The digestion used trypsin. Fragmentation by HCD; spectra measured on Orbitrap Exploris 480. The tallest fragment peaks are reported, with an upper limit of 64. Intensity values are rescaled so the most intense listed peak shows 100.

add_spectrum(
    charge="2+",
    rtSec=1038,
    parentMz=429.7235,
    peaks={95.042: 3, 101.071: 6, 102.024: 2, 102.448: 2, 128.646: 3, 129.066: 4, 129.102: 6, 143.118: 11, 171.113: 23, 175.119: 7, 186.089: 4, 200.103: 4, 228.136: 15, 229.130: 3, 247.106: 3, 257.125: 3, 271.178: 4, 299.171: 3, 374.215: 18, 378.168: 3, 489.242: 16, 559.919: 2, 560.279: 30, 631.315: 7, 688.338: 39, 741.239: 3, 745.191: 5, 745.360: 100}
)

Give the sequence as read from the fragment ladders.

Precursor neutral mass is 857.432 Da (m/z 429.7235, charge state 2+).

y ladder (C-terminus first), start = water + proton (19.018):
y1 175.119: +156.101 = R
y? 489.242: +314.123 = a gap (could be Q + W, in either order)
y? 560.279: +71.037 = A
y? 631.315: +71.036 = A
y? 688.338: +57.023 = G
y? 745.360: +57.022 = G
From the final y ion to the whole peptide (MH+): 113.08 = L/I

b-ion series, N-terminus onward, starting at 1.007 (a proton):
b2 171.113: +170.106 = a gap (could be A + V, or G + L/I, in either order)
b3 228.136: +57.023 = G
b4 299.171: +71.035 = A

That gives LGGAA[gap 314.123]R; these steps do not settle the rest. L is written for L/I.

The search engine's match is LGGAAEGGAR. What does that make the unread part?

EGGA accounts for the 314.123 gap (calc. 314.123).
The peptide's calculated mass is 857.436 Da.

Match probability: 99%
Ions assigned:
m/z 745.360: y9
m/z 688.338: y8
m/z 560.279: y6
m/z 171.113: b2
m/z 489.242: y5
m/z 228.136: b3
m/z 143.118: a2
m/z 631.315: y7
m/z 175.119: y1
m/z 101.071: internal-GA-CO
m/z 271.178: a4
m/z 200.103: internal-GAA
m/z 129.066: internal-GA
m/z 186.089: internal-GGA
m/z 229.130: y2-NH3
m/z 299.171: b4
m/z 257.125: internal-GGAA